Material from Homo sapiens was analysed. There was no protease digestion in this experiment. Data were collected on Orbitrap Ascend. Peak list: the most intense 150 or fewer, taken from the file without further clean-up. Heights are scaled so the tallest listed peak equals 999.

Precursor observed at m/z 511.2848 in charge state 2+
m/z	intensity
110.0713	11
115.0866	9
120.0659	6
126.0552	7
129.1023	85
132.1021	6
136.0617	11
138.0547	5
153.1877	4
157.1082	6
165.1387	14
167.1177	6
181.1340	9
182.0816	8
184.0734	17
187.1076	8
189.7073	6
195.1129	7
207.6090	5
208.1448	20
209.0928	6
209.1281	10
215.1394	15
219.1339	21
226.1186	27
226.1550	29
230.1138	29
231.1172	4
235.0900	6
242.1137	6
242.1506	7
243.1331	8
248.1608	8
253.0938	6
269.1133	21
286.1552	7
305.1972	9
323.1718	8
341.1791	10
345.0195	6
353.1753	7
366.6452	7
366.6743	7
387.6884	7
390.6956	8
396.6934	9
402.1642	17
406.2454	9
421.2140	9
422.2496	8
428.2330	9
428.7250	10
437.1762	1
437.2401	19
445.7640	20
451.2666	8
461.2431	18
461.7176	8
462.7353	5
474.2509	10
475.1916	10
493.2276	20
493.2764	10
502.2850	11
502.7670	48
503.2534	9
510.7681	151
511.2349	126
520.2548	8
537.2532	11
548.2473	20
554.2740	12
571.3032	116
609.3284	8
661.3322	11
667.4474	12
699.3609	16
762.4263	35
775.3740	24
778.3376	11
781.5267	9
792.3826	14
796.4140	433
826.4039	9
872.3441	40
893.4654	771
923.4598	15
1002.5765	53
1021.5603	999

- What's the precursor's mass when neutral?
  From (m/z − 1.00728) × 2 we get 1020.555 Da.

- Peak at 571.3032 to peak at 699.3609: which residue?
  Between the peaks lies a gap of 128.0577, matching glutamine (Q), for which the residue mass is 128.0586.

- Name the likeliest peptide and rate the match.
  KPPQPPARM
How sure: very high

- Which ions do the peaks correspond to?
  1021.5603 [p]; 893.4654 [y8]; 796.4140 [y7]; 571.3032 [y5]; 502.7670 [p-17^2+]; 226.1550 [b2]; 226.1186 [int(PQ)]; 208.1448 [b2-18]; 699.3609 [y6]; 554.2740 [y5-17]; 474.2509 [y4]; 209.1281 [b2-17]; 305.1972 [b3-18]; 451.2666 [b4]; 323.1718 [int(PPQ)]; 422.2496 [int(PPAR)]; 195.1129 [int(PP)]; 286.1552 [y5^2+]; 167.1177 [int(PP-28)]

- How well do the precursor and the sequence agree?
  A theoretical m/z of 511.2842 puts the error at +1.2 ppm.

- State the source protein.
  Eukaryotic translation initiation factor 3 subunit H (EIF3H, O15372), residues 306 to 314.

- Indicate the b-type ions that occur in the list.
  b2 and b4.